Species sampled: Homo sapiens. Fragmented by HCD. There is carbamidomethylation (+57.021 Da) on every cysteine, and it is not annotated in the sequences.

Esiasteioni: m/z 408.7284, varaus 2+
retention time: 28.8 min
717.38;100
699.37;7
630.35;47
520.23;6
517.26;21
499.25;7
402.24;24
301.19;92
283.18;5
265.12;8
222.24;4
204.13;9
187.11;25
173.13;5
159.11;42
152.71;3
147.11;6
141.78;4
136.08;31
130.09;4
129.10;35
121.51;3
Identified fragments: y7 = 717.38 | y3 = 301.19 | y6 = 630.35 | a2 = 159.11 | y1-H2O = 129.10 | b2 = 187.11 | y4 = 402.24 | y5 = 517.26 | y2 = 204.13 | y5-H2O = 499.25 | y7-H2O = 699.37 | y1 = 147.11 | y3-H2O = 283.18 | y1-NH3 = 130.09
Sequences that fit:
1. VSLDTPGK (near certain)
Monoisotopic mass: 815.4389 Da
Intensity explained: 87%
Bond coverage: 7 of 7
From protein: Glyoxalase domain-containing protein 4 (GLOD4, Q9HC38)
Position in protein: 245-252